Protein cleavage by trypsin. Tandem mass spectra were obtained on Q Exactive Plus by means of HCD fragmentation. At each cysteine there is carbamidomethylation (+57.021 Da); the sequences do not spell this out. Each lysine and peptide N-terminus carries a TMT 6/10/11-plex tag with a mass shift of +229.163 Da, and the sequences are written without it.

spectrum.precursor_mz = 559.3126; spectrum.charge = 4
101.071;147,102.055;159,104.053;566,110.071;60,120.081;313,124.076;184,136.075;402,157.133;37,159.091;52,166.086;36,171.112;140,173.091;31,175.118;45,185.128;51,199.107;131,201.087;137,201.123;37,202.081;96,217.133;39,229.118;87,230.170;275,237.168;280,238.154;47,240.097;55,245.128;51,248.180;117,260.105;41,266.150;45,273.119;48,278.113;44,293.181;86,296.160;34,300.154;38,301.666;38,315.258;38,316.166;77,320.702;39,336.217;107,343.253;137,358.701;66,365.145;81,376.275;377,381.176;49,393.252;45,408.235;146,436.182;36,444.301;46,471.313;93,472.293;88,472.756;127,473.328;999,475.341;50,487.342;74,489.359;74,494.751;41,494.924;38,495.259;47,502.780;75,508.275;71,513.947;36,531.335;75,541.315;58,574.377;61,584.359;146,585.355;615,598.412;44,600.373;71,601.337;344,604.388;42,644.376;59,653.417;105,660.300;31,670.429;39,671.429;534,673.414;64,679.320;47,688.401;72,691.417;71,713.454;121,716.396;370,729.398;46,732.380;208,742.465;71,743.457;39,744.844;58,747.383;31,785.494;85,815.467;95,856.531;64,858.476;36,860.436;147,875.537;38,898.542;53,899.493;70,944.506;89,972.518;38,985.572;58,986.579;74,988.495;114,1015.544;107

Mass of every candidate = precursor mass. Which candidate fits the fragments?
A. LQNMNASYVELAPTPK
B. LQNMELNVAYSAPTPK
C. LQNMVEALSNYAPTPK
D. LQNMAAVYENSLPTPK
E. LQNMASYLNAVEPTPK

C

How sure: 0.99
Assignments: imm. Q = 101.071, imm. E = 102.055, imm. M = 104.053, imm. Y = 136.075, int AL-CO = 157.133, int PT-CO = 171.112, int EA-CO = 173.091, int AL = 185.128, int PT = 199.107, int EA = 201.087, int LS = 201.123, int SN = 202.081, int VE = 229.118, cleaved tag = 230.170, y2(2+) = 237.168, int NY = 278.113, int PTP = 296.160, int VEA = 300.154, a1 = 315.258, y4(2+) = 336.217, b1 = 343.253, int SNY = 365.145, y1 = 376.275, int SNYA = 436.182, b2 = 471.313, y2 = 473.328, y3 = 574.377, b3 = 585.355, y9-H2O(2+) = 601.337, y4-H2O = 653.417, y4 = 671.429, a4 = 688.401, b4 = 716.396, y5 = 742.465, b5 = 815.467, b6 = 944.506, b7 = 1015.544